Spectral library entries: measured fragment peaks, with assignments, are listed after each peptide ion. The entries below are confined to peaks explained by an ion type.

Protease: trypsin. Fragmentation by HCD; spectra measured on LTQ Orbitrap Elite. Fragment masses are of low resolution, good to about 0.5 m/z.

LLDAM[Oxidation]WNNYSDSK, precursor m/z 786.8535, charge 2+
147.1 9 y1
159.0 6 immonium W
199.2 100 a2
216.1 7 y2-H2O
227.2 29 b2
234.2 38 y2
342.2 42 b3
349.1 16 y3
413.2 11 b4
436.2 36 y4
560.3 5 b5
580.8 14 y9++
599.4 26 y5
600.3 5 y5 iso1
616.3 8 y10++
696.3 5 y6-NH3
713.3 24 y6
714.4 7 y6 iso1
730.6 8 y12++
746.3 9 b6
747.3 5 b6 iso1
810.4 10 y7-NH3
827.4 50 y7
828.4 13 y7 iso1
995.5 5 y8-H2O
996.5 6 y8-NH3
1013.5 65 y8
1014.5 32 y8 iso1
1160.5 21 y9
1161.5 9 y9 iso1
1231.6 16 y10
1232.6 5 y10 iso1
1329.6 7 y11-NH3
1346.6 48 y11
1347.6 28 y11 iso1
Match confidence: 99%

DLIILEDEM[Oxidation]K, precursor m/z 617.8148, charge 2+
129.1 23 y1-H2O
147.1 38 y1
201.1 77 a2
229.1 100 b2
277.1 25 y2-NH3
294.1 16 y2
334.1 20 y5++
342.2 75 b3
455.3 24 b4
538.2 24 y4
667.3 36 y5
780.4 82 y6
781.4 18 y6 iso1
893.5 91 y7
894.5 36 y7 iso1
1006.5 28 y8
Match confidence: 99%

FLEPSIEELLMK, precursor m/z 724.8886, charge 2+
129.2 2 y1-H2O
130.2 3 y1-NH3
147.1 5 y1
233.2 100 a2
243.1 7 b2-H2O
261.1 57 b2
278.1 7 y2
362.2 2 a3
372.2 6 b3-H2O
390.2 9 b3
391.2 10 y3
504.4 9 y4
505.3 2 y4 iso1
530.4 32 y9++
556.3 8 b5-H2O
633.4 10 y5
634.4 2 y5 iso1
651.4 5 y11++
669.4 12 b6-H2O
670.3 3 b6-H2O iso1
744.4 3 y6-H2O
762.5 20 y6
763.5 6 y6 iso1
798.4 3 b7-H2O
875.5 8 y7
876.5 2 y7 iso1
962.6 12 y8
963.6 5 y8 iso1
1041.6 3 y9-H2O
1059.7 71 y9
1060.6 30 y9 iso1
1170.7 7 y10-H2O
1188.6 16 y10
1189.7 9 y10 iso1
Match confidence: 99%